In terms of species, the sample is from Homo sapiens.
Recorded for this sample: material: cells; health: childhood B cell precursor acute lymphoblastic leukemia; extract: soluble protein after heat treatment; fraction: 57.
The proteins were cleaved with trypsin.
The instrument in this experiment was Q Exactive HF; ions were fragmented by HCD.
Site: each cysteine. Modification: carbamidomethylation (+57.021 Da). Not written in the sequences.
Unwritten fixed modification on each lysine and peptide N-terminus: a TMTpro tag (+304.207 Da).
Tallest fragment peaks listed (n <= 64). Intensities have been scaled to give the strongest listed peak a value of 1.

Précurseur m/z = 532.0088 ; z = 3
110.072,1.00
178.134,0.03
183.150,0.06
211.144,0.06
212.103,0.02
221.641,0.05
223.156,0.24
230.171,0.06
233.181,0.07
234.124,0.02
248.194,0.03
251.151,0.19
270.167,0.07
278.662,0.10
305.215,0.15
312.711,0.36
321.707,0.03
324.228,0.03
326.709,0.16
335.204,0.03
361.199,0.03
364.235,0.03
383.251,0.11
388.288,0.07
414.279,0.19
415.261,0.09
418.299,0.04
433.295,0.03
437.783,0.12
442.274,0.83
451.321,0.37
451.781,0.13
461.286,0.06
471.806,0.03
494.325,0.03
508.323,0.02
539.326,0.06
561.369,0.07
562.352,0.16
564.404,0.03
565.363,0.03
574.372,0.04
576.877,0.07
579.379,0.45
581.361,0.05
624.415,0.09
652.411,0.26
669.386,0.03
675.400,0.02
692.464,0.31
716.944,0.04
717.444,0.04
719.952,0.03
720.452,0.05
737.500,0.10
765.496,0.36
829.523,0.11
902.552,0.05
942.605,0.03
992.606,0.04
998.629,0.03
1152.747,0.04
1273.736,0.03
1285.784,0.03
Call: HPLLHIQK
Confidence: 0.99
Formula: C62[13C]14H126N16[15N]4O16
Precursor mass error: +2.1 ppm
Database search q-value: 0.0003
From protein: Endoplasmic reticulum resident protein 44 (ERP44, Q9BS26)
Taxon: Homo sapiens
Neutral mass: 1593.005 Da
Residues whose order the peaks leave open: none
Peaks accounted for: 451.321 y1 +K, 579.379 y2 +Q, 692.464 y3 +I, 829.523 y4 +H, 415.261 y4^2, 942.605 y5 +L, 471.806 y5^2, 1152.747 y7 +PL, 576.877 y7^2, 442.274 b1 +H, 221.641 b1^2, 539.326 b2 +P, 270.167 b2^2, 652.411 b3 +L, 326.709 b3^2, 765.496 b4 +L, 383.251 b4^2, 902.552 b5 +H, 451.781 b5^2, 508.323 b6^2 +I, 561.369 y2-18, 562.352 y2-17, 414.279 a1, 624.415 a3, 737.500 a4, 183.150 int. PL-28, 211.144 int. PL, 223.156 int. LH-28, 251.151 int. LH, 324.228 int. PLL, 364.235 int. LLH, 461.286 int. PLLH, 574.372 int. PLLHI, 110.072 H immonium, 305.215 whole tag